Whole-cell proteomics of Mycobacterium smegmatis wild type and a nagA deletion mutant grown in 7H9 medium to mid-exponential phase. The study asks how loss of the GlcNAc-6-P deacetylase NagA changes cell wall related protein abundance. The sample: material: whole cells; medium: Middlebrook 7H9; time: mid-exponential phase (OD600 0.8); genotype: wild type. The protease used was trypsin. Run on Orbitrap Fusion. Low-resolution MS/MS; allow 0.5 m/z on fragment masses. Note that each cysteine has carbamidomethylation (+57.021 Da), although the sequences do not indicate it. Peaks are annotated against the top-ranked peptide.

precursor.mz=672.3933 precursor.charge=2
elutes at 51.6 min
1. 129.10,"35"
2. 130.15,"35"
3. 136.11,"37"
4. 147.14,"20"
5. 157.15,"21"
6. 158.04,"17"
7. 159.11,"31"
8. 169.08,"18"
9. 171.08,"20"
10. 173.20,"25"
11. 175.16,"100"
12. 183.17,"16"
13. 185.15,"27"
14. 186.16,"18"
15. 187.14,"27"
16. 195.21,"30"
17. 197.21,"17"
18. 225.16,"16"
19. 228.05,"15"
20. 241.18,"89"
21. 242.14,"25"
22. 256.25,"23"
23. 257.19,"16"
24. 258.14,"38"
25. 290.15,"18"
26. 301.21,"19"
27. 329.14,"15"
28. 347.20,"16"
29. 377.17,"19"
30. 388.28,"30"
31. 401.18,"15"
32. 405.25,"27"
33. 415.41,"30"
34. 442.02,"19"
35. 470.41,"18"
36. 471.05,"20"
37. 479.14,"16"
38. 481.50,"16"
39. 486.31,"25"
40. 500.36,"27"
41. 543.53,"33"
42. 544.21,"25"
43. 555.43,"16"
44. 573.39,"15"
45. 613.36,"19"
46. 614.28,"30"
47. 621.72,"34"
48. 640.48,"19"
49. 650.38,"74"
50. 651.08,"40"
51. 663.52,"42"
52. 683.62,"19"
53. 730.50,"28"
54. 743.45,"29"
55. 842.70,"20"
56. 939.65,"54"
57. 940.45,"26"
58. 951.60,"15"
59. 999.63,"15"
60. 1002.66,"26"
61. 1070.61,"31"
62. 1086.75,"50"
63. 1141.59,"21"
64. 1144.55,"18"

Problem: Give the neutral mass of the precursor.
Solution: A neutral mass of 1342.772 Da follows from (m/z − 1.00728) × 2.

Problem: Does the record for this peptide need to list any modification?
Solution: Nope.

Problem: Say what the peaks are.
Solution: 175.16 -> y1 +R | 614.28 -> y6 | 743.45 -> y7 +E | 939.65 -> y9 +PV | 470.41 -> y9²⁺ | 1086.75 -> y10 +F | 621.72 -> y11²⁺ +R | 258.14 -> b2 +TR | 405.25 -> b3 +F | 730.50 -> b6 +PVE | 415.41 -> b7²⁺ +V | 999.63 -> b9 +VA | 1070.61 -> b10 +A | 157.15 -> y1-H2O | 256.25 -> y2-H2O | 241.18 -> b2-NH3 | 388.28 -> b3-NH3 | 377.17 -> a3 | 573.39 -> a5 | 663.52 -> parent-H2O²⁺

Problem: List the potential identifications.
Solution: TRFPVEVVAAVR
Probability: 99%
Not ruled out: nothing close

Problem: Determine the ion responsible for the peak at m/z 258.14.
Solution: m/z 258.14 is assigned as b2, that is, the first 2 residues (TR), charge 1+.

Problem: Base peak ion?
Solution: m/z 175.16 is labelled y1, which refers to the last residue (R), charge 1+.

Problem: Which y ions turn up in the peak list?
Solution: y1, y6, y7, y9, y10 and y11.